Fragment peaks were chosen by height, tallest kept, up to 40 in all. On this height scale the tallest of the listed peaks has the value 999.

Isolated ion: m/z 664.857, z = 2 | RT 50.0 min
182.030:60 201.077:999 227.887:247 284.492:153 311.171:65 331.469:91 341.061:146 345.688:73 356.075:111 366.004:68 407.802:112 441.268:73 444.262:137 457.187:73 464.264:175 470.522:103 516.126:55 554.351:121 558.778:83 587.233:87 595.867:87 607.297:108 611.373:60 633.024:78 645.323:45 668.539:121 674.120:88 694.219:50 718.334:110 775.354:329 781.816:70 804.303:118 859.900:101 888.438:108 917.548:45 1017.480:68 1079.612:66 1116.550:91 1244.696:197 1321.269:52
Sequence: VIVEIGGQ(deam)VEQ(deam)R
Chance of being right: 0.80
Other candidates: none
Precursor neutral mass: 1327.699 Da
Peaks accounted for: 718.33: y6; 775.35: y7; 888.44: y8; 1017.48: y9; 1116.55: y10; 558.78: y10++; 441.27: b4; 554.35: b5; 611.37: b6

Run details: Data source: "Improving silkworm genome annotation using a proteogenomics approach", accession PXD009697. Organism of origin: Bombyx mori. The protease here was trypsin. Run on LTQ Orbitrap.